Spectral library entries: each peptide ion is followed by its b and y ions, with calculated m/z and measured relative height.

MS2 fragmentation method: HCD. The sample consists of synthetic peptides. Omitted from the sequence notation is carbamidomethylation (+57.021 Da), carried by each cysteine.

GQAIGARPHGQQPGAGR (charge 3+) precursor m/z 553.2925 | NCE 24
175.119 22 y1
186.087 318 b2
232.140 20 y2
257.124 298 b3
370.208 78 b4
444.744 21 b9(2+)
457.252 102 y5
502.755 37 y10(2+)
537.284 23 b11(2+)
580.805 22 y11(2+)
601.313 102 b12(2+)
616.324 81 y12(2+)
644.835 900 y13(2+)
654.368 28 b7
701.377 544 y14(2+)
736.895 999 y15(2+)
770.390 31 y8
888.480 28 b9

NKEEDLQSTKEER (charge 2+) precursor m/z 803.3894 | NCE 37
175.119 340 y1
304.162 589 y2
372.188 315 b3
749.379 592 y6
877.437 410 y7
990.521 839 y8
1105.548 483 y9
1234.591 911 y10
1363.634 999 y11

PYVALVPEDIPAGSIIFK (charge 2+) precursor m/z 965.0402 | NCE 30
147.113 13 y1
261.123 338 b2
294.181 32 y2
360.192 436 b3
407.265 21 y3
431.229 517 b4
520.349 19 y4
544.313 732 b5
607.381 14 y5
643.381 257 b6
643.853 24 y12(2+)
664.403 37 y6
832.493 285 y8
945.577 86 y9
1060.604 28 y10
1097.588 18 b10
1286.699 999 y12
1385.767 138 y13
1498.852 52 y14
1569.889 46 y15
1668.957 13 y16

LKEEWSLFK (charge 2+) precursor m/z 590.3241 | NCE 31
147.113 162 y1
242.186 151 b2
294.181 199 y2
371.229 82 b3
407.265 52 y3
494.297 100 y4
533.782 490 y8(2+)
680.377 148 y5
773.383 50 b6
809.419 168 y6
886.467 63 b7
938.462 999 y7
1033.535 20 b8
1066.557 107 y8

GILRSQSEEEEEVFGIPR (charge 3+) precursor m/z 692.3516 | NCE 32
171.113 50 b2
175.119 71 y1
272.172 448 y2
295.176 29 y5(2+)
385.256 77 y3
436.235 19 b8(2+)
440.298 58 b4
442.277 675 y4
500.757 68 b9(2+)
527.330 17 b5
565.278 116 b10(2+)
589.346 999 y5
629.799 92 b11(2+)
655.389 127 b6
688.414 350 y6
694.320 77 b12(2+)
742.421 63 b7
817.457 215 y7
871.463 192 b8
946.499 103 y8
952.971 21 y16(2+)
1000.506 262 b9
1075.542 31 y9
1129.548 195 b10
1258.591 95 b11
1387.634 141 b12